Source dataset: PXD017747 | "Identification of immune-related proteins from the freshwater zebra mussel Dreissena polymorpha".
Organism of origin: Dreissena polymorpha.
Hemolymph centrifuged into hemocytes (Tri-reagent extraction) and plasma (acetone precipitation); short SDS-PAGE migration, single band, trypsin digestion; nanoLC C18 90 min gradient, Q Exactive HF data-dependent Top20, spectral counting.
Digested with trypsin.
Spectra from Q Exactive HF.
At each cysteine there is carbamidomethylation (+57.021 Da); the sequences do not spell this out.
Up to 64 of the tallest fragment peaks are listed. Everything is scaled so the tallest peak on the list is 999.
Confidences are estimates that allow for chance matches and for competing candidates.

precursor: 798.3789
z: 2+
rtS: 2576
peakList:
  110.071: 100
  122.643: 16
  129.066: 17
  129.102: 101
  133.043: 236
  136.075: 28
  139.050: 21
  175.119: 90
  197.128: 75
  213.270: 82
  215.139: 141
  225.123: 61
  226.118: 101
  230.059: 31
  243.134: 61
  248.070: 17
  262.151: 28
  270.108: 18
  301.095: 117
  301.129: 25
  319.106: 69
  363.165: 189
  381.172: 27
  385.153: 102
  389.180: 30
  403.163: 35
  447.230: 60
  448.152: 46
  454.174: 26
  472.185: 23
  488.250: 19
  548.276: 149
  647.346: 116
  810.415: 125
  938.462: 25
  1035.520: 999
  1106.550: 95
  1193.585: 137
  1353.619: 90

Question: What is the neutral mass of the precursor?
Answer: The calculation (m/z − 1.00728) × 2 returns 1594.743 Da.

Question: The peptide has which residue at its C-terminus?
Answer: Arginine (R)

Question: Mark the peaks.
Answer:
* 175.119 = y1 +R
* 262.151 = y2 +S
* 447.230 = y5 +GGA
* 548.276 = y6 +T
* 647.346 = y7 +V
* 810.415 = y8 +Y
* 938.462 = y9 +Q
* 1035.520 = y10 +P
* 1106.550 = y11 +A
* 1193.585 = y12 +S
* 1353.619 = y13 +C
* 243.134 = b2 +EI
* 403.163 = b3 +C
* 225.123 = b2-H2O
* 385.153 = b3-H2O
* 472.185 = b4-H2O
* 215.139 = a2
* 129.066 = internal GA
* 226.118 = internal PQ
* 230.059 = internal CS-H2O
* 248.070 = internal CS
* 301.095 = internal CSA-H2O
* 319.106 = internal CSA
* 389.180 = internal PQY
* 488.250 = internal PQYV
* 133.043 = imm. C(cam)
* 136.075 = imm. Y

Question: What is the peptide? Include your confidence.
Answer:
  EICSAPQYVTGGASR | firm

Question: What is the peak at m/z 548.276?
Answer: Identity of m/z 548.276: y6 - the last 6 residues (TGGASR), charge 1+.